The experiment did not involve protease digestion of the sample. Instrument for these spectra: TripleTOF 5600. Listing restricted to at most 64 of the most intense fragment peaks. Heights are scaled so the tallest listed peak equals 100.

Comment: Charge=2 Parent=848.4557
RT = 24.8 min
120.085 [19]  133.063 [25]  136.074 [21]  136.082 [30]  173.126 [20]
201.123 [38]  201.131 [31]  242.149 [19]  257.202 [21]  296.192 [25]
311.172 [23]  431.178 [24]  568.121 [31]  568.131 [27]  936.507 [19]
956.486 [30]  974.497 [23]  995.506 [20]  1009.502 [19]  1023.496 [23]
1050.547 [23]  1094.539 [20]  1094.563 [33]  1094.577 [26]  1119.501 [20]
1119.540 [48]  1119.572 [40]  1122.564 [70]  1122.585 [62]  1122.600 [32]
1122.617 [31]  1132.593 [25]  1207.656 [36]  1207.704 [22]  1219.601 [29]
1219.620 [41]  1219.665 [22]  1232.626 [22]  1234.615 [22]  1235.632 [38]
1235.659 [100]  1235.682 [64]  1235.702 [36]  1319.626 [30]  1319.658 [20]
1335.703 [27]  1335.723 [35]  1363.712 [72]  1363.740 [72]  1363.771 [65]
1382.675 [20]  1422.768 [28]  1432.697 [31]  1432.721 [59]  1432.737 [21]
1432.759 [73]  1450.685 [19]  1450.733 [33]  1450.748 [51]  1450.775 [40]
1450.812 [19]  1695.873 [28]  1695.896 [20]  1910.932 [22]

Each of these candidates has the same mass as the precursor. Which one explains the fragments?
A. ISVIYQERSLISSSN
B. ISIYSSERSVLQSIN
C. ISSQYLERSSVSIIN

ISIYSSERSVLQSIN (B).

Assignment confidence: firm, 99%
Fragment ions: 133.063 = y1, 136.074 = imm(Y), 173.126 = a2, 201.123 = b2, 296.192 = b3-H2O, 995.506 = a9, 1023.496 = b9, 1094.577 = a10, 1122.585 = b10, 1132.593 = y10, 1207.656 = a11, 1219.620 = y11, 1235.659 = b11, 1335.723 = a12, 1363.712 = b12, 1382.675 = y12, 1432.737 = b13-H2O, 1450.748 = b13, 1695.896 = p